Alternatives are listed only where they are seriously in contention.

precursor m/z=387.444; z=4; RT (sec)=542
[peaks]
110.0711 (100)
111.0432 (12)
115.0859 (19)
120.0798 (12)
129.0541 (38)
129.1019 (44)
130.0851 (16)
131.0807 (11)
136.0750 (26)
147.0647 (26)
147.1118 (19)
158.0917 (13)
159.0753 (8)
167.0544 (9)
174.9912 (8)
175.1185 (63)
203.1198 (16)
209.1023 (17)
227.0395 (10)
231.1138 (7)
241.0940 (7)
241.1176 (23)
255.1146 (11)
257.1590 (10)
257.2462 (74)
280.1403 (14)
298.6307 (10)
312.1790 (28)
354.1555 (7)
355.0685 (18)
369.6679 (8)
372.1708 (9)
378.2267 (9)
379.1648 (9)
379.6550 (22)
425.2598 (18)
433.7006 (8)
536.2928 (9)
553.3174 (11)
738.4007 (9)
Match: AAHAYHSAGQQLHR (99%)
Mods: none
Bonds covered: 8 of 13
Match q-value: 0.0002
Protein match: Potassium channel domain-containing protein (NITMOv2_1356, A0A0K2GA84)
Residues: 69-82
Measured neutral mass: 1545.747 Da
Residues the ladder does not order: A1-H3, A4-S7
Fragment matches: 175.1185 = y1+, 312.1790 = y2+, 425.2598 = y3+, 553.3174 = y4+, 738.4007 = y6+, 280.1403 = b3+, 369.6679 = b7++, 433.7006 = b9++, 158.0917 = y1-NH3+, 536.2928 = y4-NH3+, 115.0859 = a2+, 131.0807 = internal SA-CO, 159.0753 = internal SA, 209.1023 = internal AH, 110.0711 = imm. H, 136.0750 = imm. Y

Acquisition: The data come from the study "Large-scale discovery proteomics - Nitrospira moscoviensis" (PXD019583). Organism: Nitrospira moscoviensis. Recorded for this sample: run type: fraction series; strain: M-1; genome: NZ_CP011801.1; material: cells; medium: NOB mineral salts medium with nitrite; setting: membrane bioreactor, steady state; extract: soluble protein fraction, high pH reversed-phase fractionated; fraction: high pH fraction 3. The proteins underwent trypsin digestion. Spectrometer: Q Exactive.